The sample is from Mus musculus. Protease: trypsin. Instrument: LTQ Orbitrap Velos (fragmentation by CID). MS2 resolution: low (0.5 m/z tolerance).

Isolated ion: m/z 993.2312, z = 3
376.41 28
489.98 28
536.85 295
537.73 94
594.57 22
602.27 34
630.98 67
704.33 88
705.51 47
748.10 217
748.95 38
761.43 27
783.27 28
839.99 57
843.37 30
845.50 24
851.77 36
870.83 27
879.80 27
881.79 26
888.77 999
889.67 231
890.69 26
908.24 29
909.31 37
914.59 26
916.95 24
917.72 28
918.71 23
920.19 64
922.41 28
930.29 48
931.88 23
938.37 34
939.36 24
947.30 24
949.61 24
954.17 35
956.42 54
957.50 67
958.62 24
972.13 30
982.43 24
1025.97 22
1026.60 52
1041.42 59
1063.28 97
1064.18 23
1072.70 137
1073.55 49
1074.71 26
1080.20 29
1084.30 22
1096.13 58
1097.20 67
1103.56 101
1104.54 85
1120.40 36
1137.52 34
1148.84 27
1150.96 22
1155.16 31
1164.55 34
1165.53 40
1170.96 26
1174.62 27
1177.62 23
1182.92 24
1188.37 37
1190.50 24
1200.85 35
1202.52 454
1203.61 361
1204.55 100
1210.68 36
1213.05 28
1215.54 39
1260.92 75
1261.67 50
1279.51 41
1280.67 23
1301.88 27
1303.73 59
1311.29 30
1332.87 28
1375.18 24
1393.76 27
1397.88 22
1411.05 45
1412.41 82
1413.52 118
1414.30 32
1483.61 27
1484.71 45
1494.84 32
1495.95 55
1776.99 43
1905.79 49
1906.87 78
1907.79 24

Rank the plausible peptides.
[+229.1629]-SC[+125.0477]GPSGLFVPPSPPLDPEK[+229.1629]IK[+229.1629] (confidence 99%)

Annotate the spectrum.
| m/z | ion |
|---|---|
| 376.41 | y1 |
| 1072.70 | y5 |
| 536.85 | y5 2+ |
| 1397.88 | y8 |
| 1494.84 | y9 |
| 748.10 | y9 2+ |
| 888.77 | y12 2+ |
| 602.27 | b3 |
| 843.37 | b6 |
| 956.42 | b7 |
| 1103.56 | b8 |
| 1202.52 | b9 |
| 1483.61 | b12 |
| 1301.88 | b20 2+ |
| 1073.55 | y5 M+1 |
| 1104.54 | b8 M+1 |
| 1203.61 | b9 M+1 |

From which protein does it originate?
NAD-dependent protein lipoamidase sirtuin-4, mitochondrial (Sirt4, Q8R216), residues 22 to 42.

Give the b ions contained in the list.
b3, b6, b7, b8, b9, b12 and b20.

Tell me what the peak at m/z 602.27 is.
You are looking at b3 at m/z 602.27, which corresponds to the first 3 residues (SCG), charge 1+.

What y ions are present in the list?
y1, y5, y8, y9 and y12.